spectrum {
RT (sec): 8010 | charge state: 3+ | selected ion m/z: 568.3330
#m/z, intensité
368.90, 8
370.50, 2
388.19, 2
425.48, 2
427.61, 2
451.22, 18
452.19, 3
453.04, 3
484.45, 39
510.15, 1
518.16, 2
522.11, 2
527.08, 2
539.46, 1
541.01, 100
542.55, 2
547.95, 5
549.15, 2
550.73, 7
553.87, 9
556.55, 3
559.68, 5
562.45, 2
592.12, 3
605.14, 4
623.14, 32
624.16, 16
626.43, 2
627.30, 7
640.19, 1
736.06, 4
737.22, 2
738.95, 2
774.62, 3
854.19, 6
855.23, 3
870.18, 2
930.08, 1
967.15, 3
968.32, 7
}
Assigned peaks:
451.22	y1
452.19	y1+i
484.45	b6(2+)
541.01	a2 or b7(2+)
605.14	y3-18
623.14	y3
624.16	y3+i
736.06	y4
737.22	y4+i
854.19	b5
855.23	b5+i
967.15	b6
Possible sequences:
1. [+304.2071]-TYAVDIIGDK[+304.2071] (prob. 99%)
Elemental formula: C65[13C]14H129N13[15N]4O23
Calculated monoisotopic mass: 1701.9798 Da
Share of listed intensity explained: 72%
Stretches of unproven order: T1-D5, G8-D9

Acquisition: The material is from Bacillus phage SPO1. Recorded for this sample: material: phage-infected cell lysate; extract: soluble protein after heat treatment (PISA); multiplexed conditions: buffer control, 3′3′-cGAMP 200 µM, 3′3′-cGG 200 µM; heat gradient 48–58 °C. The digestion used trypsin. Instrument used: Orbitrap Eclipse. Fragmentation used: CID. Fragment tolerance: 0.5 m/z.